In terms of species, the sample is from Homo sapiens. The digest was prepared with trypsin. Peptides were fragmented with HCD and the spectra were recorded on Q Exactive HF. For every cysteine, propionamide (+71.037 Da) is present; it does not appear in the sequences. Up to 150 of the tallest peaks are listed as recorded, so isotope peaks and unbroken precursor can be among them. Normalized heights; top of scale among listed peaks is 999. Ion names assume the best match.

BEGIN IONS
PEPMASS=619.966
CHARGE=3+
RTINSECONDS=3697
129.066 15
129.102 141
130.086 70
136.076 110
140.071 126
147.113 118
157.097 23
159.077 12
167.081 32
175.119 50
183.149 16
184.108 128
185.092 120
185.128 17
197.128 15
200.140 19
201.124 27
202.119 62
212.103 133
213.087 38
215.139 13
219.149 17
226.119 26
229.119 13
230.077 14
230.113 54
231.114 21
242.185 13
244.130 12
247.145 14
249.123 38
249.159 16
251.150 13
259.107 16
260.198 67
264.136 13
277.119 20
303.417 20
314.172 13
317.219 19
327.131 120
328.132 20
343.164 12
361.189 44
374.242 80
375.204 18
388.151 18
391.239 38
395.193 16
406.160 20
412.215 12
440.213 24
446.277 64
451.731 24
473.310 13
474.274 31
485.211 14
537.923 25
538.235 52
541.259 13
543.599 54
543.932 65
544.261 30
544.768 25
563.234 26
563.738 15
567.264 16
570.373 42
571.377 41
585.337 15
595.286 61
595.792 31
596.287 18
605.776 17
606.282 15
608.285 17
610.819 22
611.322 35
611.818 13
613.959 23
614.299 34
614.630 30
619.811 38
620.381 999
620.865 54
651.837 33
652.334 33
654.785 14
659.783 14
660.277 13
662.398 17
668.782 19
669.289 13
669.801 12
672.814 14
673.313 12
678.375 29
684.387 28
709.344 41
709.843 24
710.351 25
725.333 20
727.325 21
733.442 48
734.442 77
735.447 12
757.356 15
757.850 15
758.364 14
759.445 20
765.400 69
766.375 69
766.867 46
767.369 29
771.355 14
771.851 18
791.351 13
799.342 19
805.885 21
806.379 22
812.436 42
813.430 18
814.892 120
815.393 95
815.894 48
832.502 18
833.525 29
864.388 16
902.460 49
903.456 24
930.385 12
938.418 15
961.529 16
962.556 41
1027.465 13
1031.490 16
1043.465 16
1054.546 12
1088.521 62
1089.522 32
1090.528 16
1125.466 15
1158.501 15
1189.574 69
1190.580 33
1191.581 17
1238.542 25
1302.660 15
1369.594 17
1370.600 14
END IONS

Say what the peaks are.
147.11 y1 +K
260.20 y2 +L
391.24 y3 +M
678.38 y5 +CI
765.40 y6 +S
902.46 y7 +H
451.73 y7 2+
1031.49 y8 +E
1088.52 y9 +G
1189.57 y10 +T
595.29 y10 2+
1302.66 y11 +L
651.84 y11 2+
709.34 y12 2+ +D
766.38 y13 2+ +N
814.89 y14 2+ +P
543.60 y14 3+
230.11 b2 +QT
129.10 y1-H2O
130.09 y1-NH3
242.19 y2-H2O
757.36 y13-H2O 2+
757.85 y13-NH3 2+
805.89 y14-H2O 2+
806.38 y14-NH3 2+
212.10 b2-H2O
213.09 b2-NH3
538.24 b5-H2O
938.42 b9-H2O
668.78 b12-H2O 2+
725.33 b13-H2O 2+
791.35 b14-NH3 2+
202.12 a2
613.96 precursor-H2O 3+
614.30 precursor-NH3 3+
327.13 int(PND)
343.16 int(NDL)
440.21 int(PNDL)
541.26 int(PNDLT)
328.13 int(PND) 13C
543.93 y14 3+ 13C
544.26 y14 3+ 13C2
595.79 y10 2+ 13C
614.63 precursor-NH3 3+ 13C
652.33 y11 2+ 13C
669.29 b12-H2O 2+ 13C
709.84 y12 2+ 13C
710.35 y12 2+ 13C2
815.39 y14 2+ 13C
815.89 y14 2+ 13C2
903.46 y7 13C
1089.52 y9 13C
1090.53 y9 13C2
1190.58 y10 13C
1191.58 y10 13C2

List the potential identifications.
QTPNDLTGEHSCIMLK (high, 99%)